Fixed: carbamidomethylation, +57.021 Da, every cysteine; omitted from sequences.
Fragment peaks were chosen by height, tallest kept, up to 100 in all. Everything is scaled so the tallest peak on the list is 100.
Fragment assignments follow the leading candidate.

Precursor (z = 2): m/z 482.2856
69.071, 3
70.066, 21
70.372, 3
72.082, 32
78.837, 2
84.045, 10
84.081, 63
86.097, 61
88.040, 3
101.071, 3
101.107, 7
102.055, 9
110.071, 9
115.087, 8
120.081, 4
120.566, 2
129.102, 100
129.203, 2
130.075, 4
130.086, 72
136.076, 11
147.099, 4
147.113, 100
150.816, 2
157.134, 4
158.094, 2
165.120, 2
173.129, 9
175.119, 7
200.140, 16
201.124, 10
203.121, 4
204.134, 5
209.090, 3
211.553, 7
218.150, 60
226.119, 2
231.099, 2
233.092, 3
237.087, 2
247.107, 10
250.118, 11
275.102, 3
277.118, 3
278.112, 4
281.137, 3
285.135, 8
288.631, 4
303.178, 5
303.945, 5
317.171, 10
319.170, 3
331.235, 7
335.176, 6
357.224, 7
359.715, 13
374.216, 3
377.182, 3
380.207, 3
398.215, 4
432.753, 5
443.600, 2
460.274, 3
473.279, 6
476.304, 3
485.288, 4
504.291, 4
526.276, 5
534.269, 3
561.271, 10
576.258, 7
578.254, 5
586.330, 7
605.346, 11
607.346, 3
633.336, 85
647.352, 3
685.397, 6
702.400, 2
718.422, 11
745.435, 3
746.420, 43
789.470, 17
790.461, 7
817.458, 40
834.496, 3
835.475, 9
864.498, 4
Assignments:
147.113	y1
218.150	y2
331.235	y3
460.274	y4
607.346	y5
864.498	y7
432.753	y7^2
201.124	b2
357.224	b3
504.291	b4
633.336	b5
317.171	b5^2
746.420	b6
817.458	b7
129.102	y1-H2O
130.086	y1-NH3
200.140	y2-H2O
745.435	y6-H2O
173.129	a2
718.422	a6
473.279	precursor-H2O^2
277.118	internal-FE
534.269	internal-TRFE
72.082	Imm-V
84.045	Imm-E-H2O
84.081	Imm-K-NH3
86.097	Imm-L/I
101.107	Imm-K
102.055	Imm-E
120.081	Imm-F
Candidate peptides: {"VTRFEIAK": "99%"}
Modifications: none
Formula: C44H74N12O12
Error: +1.8 ppm
Intensity explained: 72%
Bond coverage: 7 of 7
Protein match: Titin (Ttn, A2ASS6)
Location: 25766-25773
Organism: Mus musculus
Residues the ladder does not order: none

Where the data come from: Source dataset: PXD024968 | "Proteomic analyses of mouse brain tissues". In terms of species, the sample is from Mus musculus. Cleaved with trypsin. Mass spectrometer Q Exactive HF, fragmentation HCD.